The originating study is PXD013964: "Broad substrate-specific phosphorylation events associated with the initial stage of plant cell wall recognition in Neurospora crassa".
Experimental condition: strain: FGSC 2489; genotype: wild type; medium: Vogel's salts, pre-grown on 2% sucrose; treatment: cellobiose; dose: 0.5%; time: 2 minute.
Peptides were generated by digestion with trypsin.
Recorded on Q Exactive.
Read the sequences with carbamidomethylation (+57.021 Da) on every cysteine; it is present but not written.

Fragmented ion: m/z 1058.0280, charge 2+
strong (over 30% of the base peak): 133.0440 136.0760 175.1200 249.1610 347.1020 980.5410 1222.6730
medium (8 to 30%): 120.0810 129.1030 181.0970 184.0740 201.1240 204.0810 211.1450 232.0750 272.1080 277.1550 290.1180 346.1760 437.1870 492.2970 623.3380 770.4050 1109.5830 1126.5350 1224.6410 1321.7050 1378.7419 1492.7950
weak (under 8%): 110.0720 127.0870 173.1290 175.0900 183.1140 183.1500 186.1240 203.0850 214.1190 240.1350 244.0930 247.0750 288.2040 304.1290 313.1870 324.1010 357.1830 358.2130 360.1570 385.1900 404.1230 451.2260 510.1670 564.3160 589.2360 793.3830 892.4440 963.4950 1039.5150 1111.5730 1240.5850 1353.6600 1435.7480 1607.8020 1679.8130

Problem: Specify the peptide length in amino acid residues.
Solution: It has 19 residues.

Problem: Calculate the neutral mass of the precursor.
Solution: First m/z − 1.00728, then × 2: 2114.041 Da.

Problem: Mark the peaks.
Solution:
y8: 980.5410
C(cam) immonium: 133.0440
Y immonium: 136.0760
y10: 1222.6730
a2: 249.1610
internal CAD: 347.1020
y1: 175.1200
y9: 1109.5830
b2: 277.1550
y14: 1492.7950
y6: 770.4050
b3: 437.1870
F immonium: 120.0810
y5: 623.3380
internal CA: 232.0750
y4: 492.2970
internal CA-CO: 204.0810
internal PI: 211.1450
y12: 1378.7419
internal GGV: 214.1190
y15: 1607.8020
internal YC: 324.1010
internal PIF: 358.2130
internal YCAD: 510.1670
internal ADG: 244.0930
internal PI-CO: 183.1500
y2: 288.2040
internal CADG: 404.1230

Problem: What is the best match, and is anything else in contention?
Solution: LYCADGGGVLEPIFMGFLR
Certainty: 0.99

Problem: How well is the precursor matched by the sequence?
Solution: The error is +4.0 ppm relative to the theoretical m/z of 1058.0237.

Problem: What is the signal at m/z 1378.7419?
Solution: m/z 1378.7419: y12, the last 12 residues (GVLEPIFMGFLR), charge 1+.

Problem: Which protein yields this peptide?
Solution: Isoleucine--tRNA ligase, mitochondrial (NCU00920, Q7SFC7), residues 763 to 781.